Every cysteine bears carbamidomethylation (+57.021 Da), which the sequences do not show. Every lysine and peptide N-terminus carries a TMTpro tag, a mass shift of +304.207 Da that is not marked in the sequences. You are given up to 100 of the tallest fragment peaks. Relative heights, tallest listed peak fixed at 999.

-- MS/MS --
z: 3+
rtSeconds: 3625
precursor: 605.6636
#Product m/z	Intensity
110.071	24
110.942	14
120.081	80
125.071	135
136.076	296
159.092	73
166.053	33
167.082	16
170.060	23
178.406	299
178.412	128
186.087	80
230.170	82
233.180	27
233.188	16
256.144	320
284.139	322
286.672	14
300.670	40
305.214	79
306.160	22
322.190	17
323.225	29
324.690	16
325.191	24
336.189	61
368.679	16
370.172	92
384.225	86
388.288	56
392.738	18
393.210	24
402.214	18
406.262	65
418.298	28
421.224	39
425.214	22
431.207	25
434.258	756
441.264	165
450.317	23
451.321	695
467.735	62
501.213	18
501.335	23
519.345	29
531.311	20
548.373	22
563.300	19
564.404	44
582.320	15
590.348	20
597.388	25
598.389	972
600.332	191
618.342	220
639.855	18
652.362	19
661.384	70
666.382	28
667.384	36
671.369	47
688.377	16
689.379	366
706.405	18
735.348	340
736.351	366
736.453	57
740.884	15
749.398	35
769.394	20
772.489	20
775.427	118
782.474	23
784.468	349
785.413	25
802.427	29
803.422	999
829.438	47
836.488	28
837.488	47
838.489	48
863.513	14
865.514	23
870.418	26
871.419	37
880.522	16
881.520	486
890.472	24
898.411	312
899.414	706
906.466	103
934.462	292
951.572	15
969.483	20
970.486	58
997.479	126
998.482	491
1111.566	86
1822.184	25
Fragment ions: 451.321 (y1 +K); 598.389 (y2 +F); 784.468 (y3 +W); 392.738 (y3²⁺); 881.520 (y4 +P); 441.264 (y4²⁺); 434.258 (b1 +E); 531.311 (b2 +P); 618.342 (b3 +S); 689.379 (b4 +A); 803.422 (b5 +N); 934.462 (b6 +M); 384.225 (y3-NH3²⁺); 863.513 (y4-H2O); 600.332 (b3-H2O); 671.369 (b4-H2O); 785.413 (b5-H2O); 406.262 (a1); 590.348 (a3); 661.384 (a4); 775.427 (a5); 906.466 (a6); 186.087 (int AN); 256.144 (int PW-CO); 284.139 (int PW); 370.172 (int PSAN); 431.207 (int PWF); 501.213 (int PSANM); 120.081 (imm. F); 159.092 (imm. W); 305.214 (tag ion)
Interpretation: EPSANMPWFK
Match confidence: secure
Modifications: only the fixed ones | Elemental formula: C72[13C]14H129N15[15N]4O21S | Calculated monoisotopic mass: 1813.9682 Da | Precursor error: +0.4 ppm | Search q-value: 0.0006 | Observed mass: 1813.969 Da

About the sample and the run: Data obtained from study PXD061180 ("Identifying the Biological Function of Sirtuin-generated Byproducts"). Sample organism: Homo sapiens. Sample details: strain: HCT116; material: cell lysate; extract: soluble fraction after 48-58 °C heat gradient; multiplexed treatments: water control, O-acetyl-ADP-ribose, ADP-ribose, nicotinamide, NAD, AMP (1 mM each). The peptides come from proteins digested with trypsin. Instrument: Orbitrap Fusion Lumos; fragmentation: HCD.